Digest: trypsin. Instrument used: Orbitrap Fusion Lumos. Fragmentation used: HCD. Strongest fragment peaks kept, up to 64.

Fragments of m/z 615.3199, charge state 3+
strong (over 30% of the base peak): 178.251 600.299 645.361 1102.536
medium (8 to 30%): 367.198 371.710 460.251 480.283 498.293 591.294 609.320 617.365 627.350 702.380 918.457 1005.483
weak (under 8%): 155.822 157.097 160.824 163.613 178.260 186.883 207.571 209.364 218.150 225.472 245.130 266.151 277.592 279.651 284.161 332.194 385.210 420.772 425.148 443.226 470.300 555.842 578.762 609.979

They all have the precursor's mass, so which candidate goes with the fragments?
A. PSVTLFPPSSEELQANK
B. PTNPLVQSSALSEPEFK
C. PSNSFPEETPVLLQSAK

Candidate A. Matched ions (b and y): 11 for A, 0 for B and 1 for C.

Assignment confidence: firm, 99%
Peak annotations:
| m/z | ion |
|---|---|
| 600.299 | y11^2+ |
| 645.361 | b6 |
| 1102.536 | y10 |
| 627.350 | b6-H2O |
| 918.457 | y8 |
| 498.293 | b5 |
| 591.294 | y11-H2O^2+ |
| 480.283 | b5-H2O |
| 1005.483 | y9 |
| 367.198 | b4-H2O |
| 702.380 | y6 |
| 609.320 | precursor-H2O^3+ |
| 617.365 | a6 |
| 460.251 | y4 |
| 443.226 | y4-NH3 |
| 332.194 | y3 |
| 385.210 | b4 |
| 266.151 | b3-H2O |
| 284.161 | b3 |
| 470.300 | a5 |
| 157.097 | a2 |
| 245.130 | int. FP |